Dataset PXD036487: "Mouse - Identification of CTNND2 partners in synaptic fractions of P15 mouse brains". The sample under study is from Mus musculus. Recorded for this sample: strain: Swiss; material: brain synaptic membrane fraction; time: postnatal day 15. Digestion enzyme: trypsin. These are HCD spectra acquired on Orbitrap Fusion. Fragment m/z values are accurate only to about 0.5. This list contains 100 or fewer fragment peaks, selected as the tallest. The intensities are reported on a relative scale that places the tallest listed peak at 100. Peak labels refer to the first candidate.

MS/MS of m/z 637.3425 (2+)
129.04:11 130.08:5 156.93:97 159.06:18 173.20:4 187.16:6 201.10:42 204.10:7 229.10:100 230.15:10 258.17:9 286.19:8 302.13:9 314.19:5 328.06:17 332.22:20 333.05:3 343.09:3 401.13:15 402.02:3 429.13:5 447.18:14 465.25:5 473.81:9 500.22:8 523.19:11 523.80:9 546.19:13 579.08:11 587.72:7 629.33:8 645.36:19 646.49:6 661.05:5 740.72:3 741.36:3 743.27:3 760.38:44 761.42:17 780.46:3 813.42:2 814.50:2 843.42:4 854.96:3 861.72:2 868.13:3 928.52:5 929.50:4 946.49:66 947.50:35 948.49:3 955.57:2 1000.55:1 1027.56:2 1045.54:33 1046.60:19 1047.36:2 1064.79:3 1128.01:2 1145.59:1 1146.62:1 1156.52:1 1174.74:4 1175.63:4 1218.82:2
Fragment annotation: y2 (204.10), y3 (332.22), y4 (447.18), y5 (546.19), y6 (645.36), y7 (760.38), y8 (946.49), y8 2+ (473.81), y9 (1045.54), y9 2+ (523.19), y10 2+ (587.72), b2 (229.10), b3 (328.06), b5 (629.33), y1-H2O (129.04), y2-NH3 (187.16), y4-H2O (429.13), y7-NH3 (743.27), y8-H2O (928.52), y9-H2O (1027.56), y10-H2O (1156.52), a2 (201.10), immonium W (159.06), y6 isotope (646.49), y7 isotope (761.42), y8 isotope (947.50), y9 isotope (1046.60)
ID: VEVWDVVDKGK
Posterior probability: 99%
Mods: none
Molecular formula: C58H92N14O18
Theoretical neutral mass: 1272.6714 Da
Error: -0.7 ppm
Bond coverage: 9 of 10
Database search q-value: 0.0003
Source protein: Rab-like protein 6 (Rabl6, Q5U3K5)
Organism: Mus musculus
Residues whose order the peaks leave open: G10-K11